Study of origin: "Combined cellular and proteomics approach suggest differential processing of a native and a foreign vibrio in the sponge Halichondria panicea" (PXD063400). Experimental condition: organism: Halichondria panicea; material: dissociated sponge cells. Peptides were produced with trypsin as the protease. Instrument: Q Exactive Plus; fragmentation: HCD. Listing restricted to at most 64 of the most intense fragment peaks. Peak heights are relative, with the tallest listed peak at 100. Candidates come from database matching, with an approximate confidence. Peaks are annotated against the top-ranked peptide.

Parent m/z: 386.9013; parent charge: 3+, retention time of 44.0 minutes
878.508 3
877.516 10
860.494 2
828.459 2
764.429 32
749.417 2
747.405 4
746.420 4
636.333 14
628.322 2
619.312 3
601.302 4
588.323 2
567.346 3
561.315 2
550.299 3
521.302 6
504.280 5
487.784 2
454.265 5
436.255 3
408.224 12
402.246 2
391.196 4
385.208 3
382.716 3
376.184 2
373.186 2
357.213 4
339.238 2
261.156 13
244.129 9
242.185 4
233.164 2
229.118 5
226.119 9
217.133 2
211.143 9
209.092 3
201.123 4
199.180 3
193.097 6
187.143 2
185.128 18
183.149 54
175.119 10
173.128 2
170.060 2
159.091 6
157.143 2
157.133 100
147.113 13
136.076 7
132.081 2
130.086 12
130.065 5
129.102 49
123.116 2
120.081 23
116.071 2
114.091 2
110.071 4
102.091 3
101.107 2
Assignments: 147.11 = y1 | 261.16 = y2 | 408.22 = y3 | 521.30 = y4 | 636.33 = y5 | 764.43 = y6 | 382.72 = y6++ | 877.52 = y7 | 487.78 = y8++ | 185.13 = b2 | 129.10 = y1-H2O | 130.09 = y1-NH3 | 244.13 = y2-NH3 | 391.20 = y3-NH3 | 504.28 = y4-NH3 | 619.31 = y5-NH3 | 746.42 = y6-H2O | 747.41 = y6-NH3 | 860.49 = y7-NH3 | 157.13 = a2 | 183.15 = int IP-CO | 201.12 = int DI-CO | 211.14 = int IP | 229.12 = int DI | 242.19 = int IK | 339.24 = int PIK | 357.21 = int IKD | 376.18 = int DIF | 454.27 = int PIKD | 567.35 = int PIKDI | 101.11 = immonium K | 120.08 = immonium F
Peptide call: AIPIKDIFNK
Assignment confidence: secure, 99%
Modified residues: none
Monoisotopic mass: 1157.6808 Da
Precursor error: +1.1 ppm
Explained intensity: 80%
Measured neutral mass: 1157.682 Da
Residues whose order the peaks leave open: A1-I2